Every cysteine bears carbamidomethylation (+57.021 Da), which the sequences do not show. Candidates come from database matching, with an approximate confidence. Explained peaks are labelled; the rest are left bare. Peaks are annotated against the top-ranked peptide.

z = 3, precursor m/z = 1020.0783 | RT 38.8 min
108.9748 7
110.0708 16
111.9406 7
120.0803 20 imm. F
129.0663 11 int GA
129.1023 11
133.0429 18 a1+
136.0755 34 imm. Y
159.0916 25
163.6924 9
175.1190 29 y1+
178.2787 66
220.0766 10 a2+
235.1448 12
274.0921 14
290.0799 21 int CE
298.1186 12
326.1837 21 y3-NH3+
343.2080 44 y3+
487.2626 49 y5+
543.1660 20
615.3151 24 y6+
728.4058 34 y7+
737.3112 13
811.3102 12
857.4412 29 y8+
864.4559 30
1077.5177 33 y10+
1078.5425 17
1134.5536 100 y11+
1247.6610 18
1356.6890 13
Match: CSSDGDNYGATCEFSCIGGYELQGSPAR
Chance of being right: 90%
Backbone bonds with an ion: 8 of 27
From protein: Sushi repeat-containing protein SRPX (SRPX, P78539)
Neutral mass: 3057.213 Da
Order not fixed by the main ion series: C1-I17, G19-Y20, G24-S25, P26-A27

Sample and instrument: The biological material was derived from Homo sapiens. Experimental condition: material: conditioned medium; strain: leader subpopulation. Proteins were proteolysed with trypsin. Fragmentation was carried out by HCD, with Thermo Orbitrap Fusion Lumos Tribrid as the instrument.